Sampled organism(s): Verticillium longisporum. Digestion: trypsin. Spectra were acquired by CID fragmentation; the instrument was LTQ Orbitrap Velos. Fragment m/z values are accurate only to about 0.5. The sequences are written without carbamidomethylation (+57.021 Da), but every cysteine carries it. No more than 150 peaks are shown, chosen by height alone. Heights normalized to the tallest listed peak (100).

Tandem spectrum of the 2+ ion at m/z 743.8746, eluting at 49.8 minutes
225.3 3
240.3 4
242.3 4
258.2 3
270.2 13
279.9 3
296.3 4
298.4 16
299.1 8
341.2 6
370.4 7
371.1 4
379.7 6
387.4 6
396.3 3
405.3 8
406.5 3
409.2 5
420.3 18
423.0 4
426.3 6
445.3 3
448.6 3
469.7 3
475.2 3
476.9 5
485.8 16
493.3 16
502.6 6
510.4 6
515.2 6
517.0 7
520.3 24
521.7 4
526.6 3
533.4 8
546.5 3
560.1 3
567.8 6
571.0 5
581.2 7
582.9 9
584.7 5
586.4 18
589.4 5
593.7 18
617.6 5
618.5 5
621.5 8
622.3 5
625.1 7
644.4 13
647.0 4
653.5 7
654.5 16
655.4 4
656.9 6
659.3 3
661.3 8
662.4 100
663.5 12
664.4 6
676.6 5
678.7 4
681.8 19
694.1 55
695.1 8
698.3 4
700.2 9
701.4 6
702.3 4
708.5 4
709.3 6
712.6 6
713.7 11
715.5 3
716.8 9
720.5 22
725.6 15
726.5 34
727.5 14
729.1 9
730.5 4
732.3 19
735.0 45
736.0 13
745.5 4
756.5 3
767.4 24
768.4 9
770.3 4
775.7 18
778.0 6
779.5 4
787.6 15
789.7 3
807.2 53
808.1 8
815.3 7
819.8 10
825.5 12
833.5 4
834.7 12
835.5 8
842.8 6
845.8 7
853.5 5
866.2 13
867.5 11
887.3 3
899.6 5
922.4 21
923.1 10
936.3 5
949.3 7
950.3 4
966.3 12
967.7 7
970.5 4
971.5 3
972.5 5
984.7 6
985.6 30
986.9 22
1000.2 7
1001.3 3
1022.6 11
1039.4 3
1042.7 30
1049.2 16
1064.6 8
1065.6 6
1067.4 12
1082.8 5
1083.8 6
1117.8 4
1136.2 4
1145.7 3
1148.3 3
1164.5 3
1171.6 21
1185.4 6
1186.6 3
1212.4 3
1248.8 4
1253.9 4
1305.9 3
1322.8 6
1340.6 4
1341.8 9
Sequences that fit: {"EWEGPLIQ[Deamidated]ISGEK": "99%"}
Theoretical neutral mass: 1485.7351 Da
Matched intensity: 26%
Backbone bonds with an ion: 7 of 12
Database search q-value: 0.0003
Precursor neutral mass: 1485.735 Da
Residues the ladder does not order: E1-W2, P5-L6, S10-K13
Peak labels: y4 at 420.3 | y5 at 533.4 | y6 at 662.4 | y7 at 775.7 | y9 at 985.6 | y9++ at 493.3 | y10 at 1042.7 | y11 at 1171.6 | y11++ at 586.4 | b3 at 445.3 | b7 at 825.5 | y2-H2O at 258.2 | y6-H2O at 644.4 | y9-H2O at 967.7 | b2-H2O at 298.4 | b12-H2O at 1322.8 | precursor-H2O++ at 735.0 | y6 13C at 663.5